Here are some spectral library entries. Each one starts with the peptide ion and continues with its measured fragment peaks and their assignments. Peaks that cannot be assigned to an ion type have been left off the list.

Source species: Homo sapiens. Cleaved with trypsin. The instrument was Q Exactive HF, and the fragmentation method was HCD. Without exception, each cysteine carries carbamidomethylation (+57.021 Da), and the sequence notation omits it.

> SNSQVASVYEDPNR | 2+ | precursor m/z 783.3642
174.087=25 <a2>
175.119=70 <y1>
185.056=62 <b2-17>
198.087=41 <int(SQ-18)>
200.139=26 <int(QV-28)>
202.082=347 <b2>
216.098=211 <int(SQ)>
228.134=35 <int(QV)>
271.104=71 <b3-18>
272.088=43 <b3-17>
289.114=142 <b3>
297.156=32 <int(SQV-18)>
315.166=99 <int(SQV)>
330.141=29 <int(NSQ)>
368.203=23 <y3-18>
369.190=60 <y3-17>
386.215=1000 <y3>
399.162=165 <b4-18>
400.145=100 <b4-17>
417.173=151 <b4>
429.210=18 <int(NSQV)>
484.216=22 <y4-17>
488.247=46 <a5>
498.230=49 <b5-18>
499.213=60 <b5-17>
501.241=155 <y4>
516.242=117 <b5>
569.269=41 <b6-18>
570.250=45 <b6-17>
587.279=35 <b6>
630.284=109 <y5>
674.314=20 <b7>
755.369=22 <b8-18>
793.347=466 <y6>
892.415=188 <y7>
979.447=540 <y8>
1032.473=39 <y9-18>
1050.484=952 <y9>
1131.542=20 <y10-18>
1149.553=331 <y10>
1260.585=20 <y11-17>
1277.610=52 <y11>
1364.640=42 <y12>
Est. probability: 0.99

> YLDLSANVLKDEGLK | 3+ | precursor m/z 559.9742
129.102=137 <y1-18>
130.086=97 <y1-17>
136.076=1000 <immonium Y>
147.113=153 <y1>
159.076=22 <int(SA)>
183.113=25 <int(LS-18)>
186.087=38 <int(AN)>
201.123=219 <int(LS)>
229.118=101 <int(LD)>
249.160=464 <a2>
260.197=37 <y2>
273.119=46 <int(SAN)>
277.155=67 <b2>
298.140=62 <int(DLS-18)>
316.150=53 <int(DLS)>
317.218=49 <y3>
372.188=26 <int(SANV)>
386.204=28 <int(LSAN)>
392.181=40 <b3>
446.262=86 <y4>
508.293=46 <y9^2>
587.327=153 <y11^2>
643.869=74 <y12^2>
689.383=85 <y6>
701.382=176 <y13^2>
757.927=37 <y14^2>
758.425=44 <y14^2+i>
802.466=163 <y7>
901.533=57 <y8>
1015.578=77 <y9>
1086.620=51 <y10>
1173.648=81 <y11>
Est. probability: 0.99

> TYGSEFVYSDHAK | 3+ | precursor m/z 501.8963
120.081=536 <immonium F>
129.102=302 <y1-18>
130.086=145 <y1-17>
136.076=664 <immonium Y>
147.113=222 <y1>
218.150=76 <y2>
237.123=1000 <a2>
265.118=74 <b2>
355.209=181 <y3>
470.236=76 <y4>
557.268=306 <y5>
667.270=91 <b6-18>
702.319=79 <y6-18>
720.330=644 <y6>
819.400=241 <y7>
966.465=119 <y8>
Est. probability: 0.99

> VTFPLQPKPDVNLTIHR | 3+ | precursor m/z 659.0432
120.081=1000 <immonium F>
173.129=253 <a2>
175.119=462 <y1>
183.113=229 <b2-18>
201.123=286 <b2>
330.181=106 <b3-18>
339.203=360 <int(PLQ)>
526.310=151 <y4>
532.796=116 <y9^2>
639.392=88 <y5>
645.371=161 <y11^2>
700.394=205 <y12-18^2>
700.890=294 <y12-17^2>
753.438=112 <y6>
814.467=465 <y14^2>
888.003=144 <y15^2>
888.503=172 <y15^2+i>
1064.585=389 <y9>
1289.732=335 <y11>
Est. probability: 0.99

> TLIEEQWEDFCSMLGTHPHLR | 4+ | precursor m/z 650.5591
120.081=1000 <immonium F>
159.092=442 <immonium W>
175.119=228 <y1>
187.144=457 <a2>
215.139=305 <b2>
465.768=131 <y8^2>
522.315=505 <y4>
531.288=141 <y9^2>
574.803=219 <y10^2>
654.816=280 <y11^2>
714.365=116 <b6>
785.862=181 <y13^2>
817.441=197 <y7>
930.524=146 <y8>
Est. probability: 0.99